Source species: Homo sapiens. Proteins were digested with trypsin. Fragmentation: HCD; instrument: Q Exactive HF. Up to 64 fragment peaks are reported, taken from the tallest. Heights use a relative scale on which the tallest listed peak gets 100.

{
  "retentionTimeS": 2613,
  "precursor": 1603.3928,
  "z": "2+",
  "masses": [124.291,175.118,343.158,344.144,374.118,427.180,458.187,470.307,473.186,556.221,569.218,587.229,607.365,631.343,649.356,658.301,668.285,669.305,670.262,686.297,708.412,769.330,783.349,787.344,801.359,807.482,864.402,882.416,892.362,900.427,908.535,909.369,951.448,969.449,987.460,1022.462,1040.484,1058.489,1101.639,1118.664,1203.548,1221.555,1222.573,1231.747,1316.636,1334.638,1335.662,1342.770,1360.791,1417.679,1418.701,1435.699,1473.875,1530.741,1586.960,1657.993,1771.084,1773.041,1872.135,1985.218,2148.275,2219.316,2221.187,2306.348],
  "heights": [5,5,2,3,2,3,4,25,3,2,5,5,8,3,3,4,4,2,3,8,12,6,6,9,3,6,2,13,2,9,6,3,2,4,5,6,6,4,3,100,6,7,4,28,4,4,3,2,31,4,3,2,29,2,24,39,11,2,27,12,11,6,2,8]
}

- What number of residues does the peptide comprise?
  Length: 30 residues.

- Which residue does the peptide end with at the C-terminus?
  It is arginine (R).

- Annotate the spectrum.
  175.118 y1
470.307 y4
607.365 y5
708.412 y6
807.482 y7
908.535 y8
1118.664 y10
1231.747 y11
1360.791 y12
1473.875 y13
1586.960 y14
1657.993 y15
1771.084 y16
1872.135 y17
1985.218 y18
2148.275 y19
2219.316 y20
2306.348 y21
343.158 b4
458.187 b5
587.229 b6
686.297 b7
787.344 b8
900.427 b9
987.460 b10
1058.489 b11
1221.555 b12
1334.638 b13
1435.699 b14
1101.639 y10-NH3
1342.770 y12-H2O
569.218 b6-H2O
668.285 b7-H2O
769.330 b8-H2O
882.416 b9-H2O
969.449 b10-H2O
1040.484 b11-H2O
1203.548 b12-H2O
1316.636 b13-H2O
1417.679 b14-H2O
658.301 a7
344.144 int(VED)
374.118 int(EDE)
473.186 int(VEDE)

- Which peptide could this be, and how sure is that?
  {"GGVEDEVTLSAYITIALLEIPLTVTHPVVR": "very high"}

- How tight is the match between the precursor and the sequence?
  A theoretical m/z of 1603.3896 puts the error at +2.0 ppm.

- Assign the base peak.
  The peak at m/z 1118.664 is y10: the last 10 residues (PLTVTHPVVR), charge 1+.